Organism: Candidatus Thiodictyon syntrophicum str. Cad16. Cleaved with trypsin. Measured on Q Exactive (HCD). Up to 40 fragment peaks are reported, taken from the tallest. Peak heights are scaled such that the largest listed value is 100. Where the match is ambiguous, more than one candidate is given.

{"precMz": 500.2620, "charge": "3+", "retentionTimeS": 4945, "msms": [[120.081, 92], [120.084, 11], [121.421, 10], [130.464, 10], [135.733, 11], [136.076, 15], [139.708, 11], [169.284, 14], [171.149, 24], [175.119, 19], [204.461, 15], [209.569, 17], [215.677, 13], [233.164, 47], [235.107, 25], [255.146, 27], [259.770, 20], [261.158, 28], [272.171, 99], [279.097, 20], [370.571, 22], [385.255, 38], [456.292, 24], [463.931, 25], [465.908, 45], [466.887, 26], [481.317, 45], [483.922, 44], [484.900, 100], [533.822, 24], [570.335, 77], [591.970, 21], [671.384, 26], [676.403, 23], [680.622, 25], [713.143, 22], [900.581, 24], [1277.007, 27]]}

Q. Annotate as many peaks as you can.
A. 120.08 = imm(F) | 136.08 = imm(Y) | 175.12 = y1 | 233.16 = a2 | 235.11 = int(AY) | 255.15 = y2-NH3 | 261.16 = b2 | 272.17 = y2 | 279.10 = int(YD) | 385.26 = y3 | 456.29 = y4 | 570.34 = y5 | 671.38 = y6

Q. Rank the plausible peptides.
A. LFAYDFATNAIPR, very strong, 99%

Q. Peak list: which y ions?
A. y1, y2, y3, y4, y5 and y6.

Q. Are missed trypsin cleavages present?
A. Zero.